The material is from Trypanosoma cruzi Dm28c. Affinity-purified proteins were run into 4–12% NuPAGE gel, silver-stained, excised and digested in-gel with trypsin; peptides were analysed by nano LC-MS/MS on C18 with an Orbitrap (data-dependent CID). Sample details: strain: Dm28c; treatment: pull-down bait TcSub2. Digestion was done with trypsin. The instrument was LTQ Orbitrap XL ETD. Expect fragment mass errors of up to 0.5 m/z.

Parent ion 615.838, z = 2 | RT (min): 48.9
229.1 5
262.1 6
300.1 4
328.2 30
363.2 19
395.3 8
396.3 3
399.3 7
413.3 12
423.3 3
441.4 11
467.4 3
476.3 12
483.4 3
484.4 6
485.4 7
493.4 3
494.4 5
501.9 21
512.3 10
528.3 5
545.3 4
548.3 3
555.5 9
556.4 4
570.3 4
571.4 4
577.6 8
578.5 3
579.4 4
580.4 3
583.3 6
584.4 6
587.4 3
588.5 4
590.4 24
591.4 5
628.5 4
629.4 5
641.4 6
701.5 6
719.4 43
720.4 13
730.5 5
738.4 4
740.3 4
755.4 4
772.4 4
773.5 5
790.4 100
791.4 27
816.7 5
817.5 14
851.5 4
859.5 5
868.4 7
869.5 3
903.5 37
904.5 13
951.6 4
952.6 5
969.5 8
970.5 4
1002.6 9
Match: LDVIAENLTSR [confident]
Chemical formula: C52H91N15O19; Monoisotopic mass: 1229.6616 Da; Taxon: Trypanosoma cruzi; Measured neutral mass: 1229.661 Da
Annotation: 262.1 = y2 | 363.2 = y3 | 476.3 = y4 | 590.4 = y5 | 719.4 = y6 | 790.4 = y7 | 903.5 = y8 | 1002.6 = y9 | 501.9 = y9^2 | 229.1 = b2 | 328.2 = b3 | 441.4 = b4 | 512.3 = b5 | 641.4 = b6 | 755.4 = b7 | 868.4 = b8 | 969.5 = b9 | 772.4 = y7-H2O | 773.5 = y7-NH3 | 423.3 = b4-H2O | 738.4 = b7-NH3 | 851.5 = b8-NH3 | 951.6 = b9-H2O | 952.6 = b9-NH3 | 300.1 = a3 | 413.3 = a4 | 484.4 = a5 | 591.4 = y5 13C | 720.4 = y6 13C | 791.4 = y7 13C | 869.5 = b8 13C | 904.5 = y8 13C | 970.5 = b9 13C